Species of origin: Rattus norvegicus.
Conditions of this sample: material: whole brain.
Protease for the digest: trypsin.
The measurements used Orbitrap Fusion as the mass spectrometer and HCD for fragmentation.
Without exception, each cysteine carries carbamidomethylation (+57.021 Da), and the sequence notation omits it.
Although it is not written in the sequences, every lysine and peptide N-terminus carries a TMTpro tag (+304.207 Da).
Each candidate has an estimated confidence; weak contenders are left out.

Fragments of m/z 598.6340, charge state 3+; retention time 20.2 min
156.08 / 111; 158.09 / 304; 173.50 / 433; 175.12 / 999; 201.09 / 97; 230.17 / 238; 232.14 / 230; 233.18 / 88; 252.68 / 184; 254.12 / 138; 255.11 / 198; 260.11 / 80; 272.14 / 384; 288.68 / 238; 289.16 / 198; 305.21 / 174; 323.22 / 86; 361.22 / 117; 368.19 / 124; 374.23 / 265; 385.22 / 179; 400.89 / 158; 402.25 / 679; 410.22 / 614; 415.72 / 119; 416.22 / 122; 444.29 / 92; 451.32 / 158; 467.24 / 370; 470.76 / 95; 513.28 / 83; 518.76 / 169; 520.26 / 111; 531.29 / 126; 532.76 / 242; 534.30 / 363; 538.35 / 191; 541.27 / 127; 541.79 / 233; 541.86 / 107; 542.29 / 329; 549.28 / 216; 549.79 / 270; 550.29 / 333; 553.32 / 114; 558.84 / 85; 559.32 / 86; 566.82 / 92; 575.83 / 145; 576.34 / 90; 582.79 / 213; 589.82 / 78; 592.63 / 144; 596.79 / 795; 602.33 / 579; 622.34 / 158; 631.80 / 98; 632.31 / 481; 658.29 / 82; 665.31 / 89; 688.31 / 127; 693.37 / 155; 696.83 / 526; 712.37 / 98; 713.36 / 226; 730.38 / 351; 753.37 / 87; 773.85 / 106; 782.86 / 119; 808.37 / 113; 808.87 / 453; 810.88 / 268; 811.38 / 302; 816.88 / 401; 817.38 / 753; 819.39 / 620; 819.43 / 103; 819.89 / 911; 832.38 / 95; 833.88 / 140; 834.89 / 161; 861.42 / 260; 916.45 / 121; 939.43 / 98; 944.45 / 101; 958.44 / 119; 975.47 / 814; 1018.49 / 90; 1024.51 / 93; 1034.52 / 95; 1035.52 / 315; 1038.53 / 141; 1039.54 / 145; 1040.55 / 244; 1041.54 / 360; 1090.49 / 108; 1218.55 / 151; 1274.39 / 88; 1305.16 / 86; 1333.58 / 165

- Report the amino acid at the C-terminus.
  The residue is arginine (R).

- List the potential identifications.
  RDQDNMQAELNR
Conf.: confident, 99%

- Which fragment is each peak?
  y(1)+: 175.12
y(2)+: 289.16
y(3)+: 402.25
y(4)+: 531.29
y(5)+: 602.33
y(6)+: 730.38
y(7)+: 861.42
y(8)+: 975.47
y(9)+: 1090.49
y(10)+: 1218.55
y(11)+: 1333.58
b(2)+: 576.34
b(2)++: 288.68
b(4)+: 819.43
b(4)++: 410.22
b(5)++: 467.24
b(6)++: 532.76
b(7)++: 596.79
b(8)++: 632.31
b(9)++: 696.83
b(10)++: 753.37
y(1)-NH3+: 158.09
y(2)-NH3+: 272.14
y(3)-NH3+: 385.22
y(4)-H2O+: 513.28
y(6)-H2O+: 712.37
y(6)-NH3+: 713.36
y(8)-NH3+: 958.44
y(11)-H2O++: 658.29
b(2)-NH3+: 559.32
b(5)-NH3+: 916.45
b(9)-NH3++: 688.31
parent-H2O+++: 592.63
internal AE: 201.09
internal MQ: 260.11
tag ion: 305.21

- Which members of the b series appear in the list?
  b2, b4, b5, b6, b7, b8, b9 and b10.

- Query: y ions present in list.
  y1, y2, y3, y4, y5, y6, y7, y8, y9, y10 and y11.

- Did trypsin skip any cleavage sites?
  The chain stayed uncut after R1, which makes 1.